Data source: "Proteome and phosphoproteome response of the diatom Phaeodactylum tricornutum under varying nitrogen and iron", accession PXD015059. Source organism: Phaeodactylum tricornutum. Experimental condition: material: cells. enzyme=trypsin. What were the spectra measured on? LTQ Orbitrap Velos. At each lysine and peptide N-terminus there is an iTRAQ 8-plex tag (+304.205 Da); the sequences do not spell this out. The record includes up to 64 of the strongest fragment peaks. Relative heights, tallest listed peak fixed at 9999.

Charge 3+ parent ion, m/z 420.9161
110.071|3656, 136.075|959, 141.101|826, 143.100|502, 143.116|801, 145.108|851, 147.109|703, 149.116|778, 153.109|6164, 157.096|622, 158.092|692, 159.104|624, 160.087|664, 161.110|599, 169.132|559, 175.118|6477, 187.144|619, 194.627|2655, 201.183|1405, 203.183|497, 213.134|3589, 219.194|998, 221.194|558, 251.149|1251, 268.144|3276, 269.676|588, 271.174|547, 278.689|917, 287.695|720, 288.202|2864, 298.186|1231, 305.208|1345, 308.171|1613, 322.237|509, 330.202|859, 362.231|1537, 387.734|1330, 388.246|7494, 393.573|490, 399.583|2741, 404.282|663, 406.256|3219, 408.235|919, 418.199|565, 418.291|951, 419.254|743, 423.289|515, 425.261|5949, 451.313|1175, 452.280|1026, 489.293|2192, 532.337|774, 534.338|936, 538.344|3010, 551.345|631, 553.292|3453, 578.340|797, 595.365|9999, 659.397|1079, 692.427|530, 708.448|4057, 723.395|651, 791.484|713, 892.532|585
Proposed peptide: TM(+15.99)LGLHLR [very high]
Modifications: oxidation on M2
Formula: C48[13C]7H97N16[15N]O14S
Bond coverage: 7 of 7
Measured neutral mass: 1259.726 Da
Annotation: 595.365 y5; 175.118 y1; 425.261 y3; 708.448 y6; 110.071 H immonium; 213.134 y3++; 553.292 b2; 406.256 b1; 538.344 y4; 288.202 y2; 399.583 parent-CH4SO+++; 489.293 b2-CH4SO; 308.171 internal GLH; 251.149 internal LH; 298.186 y5++; 659.397 b4-CH4SO; 408.235 y3-NH3; 578.340 y5-NH3; 791.484 y7-CH4SO; 158.092 y1-NH3; 723.395 b4; 269.676 y4++; 271.174 y2-NH3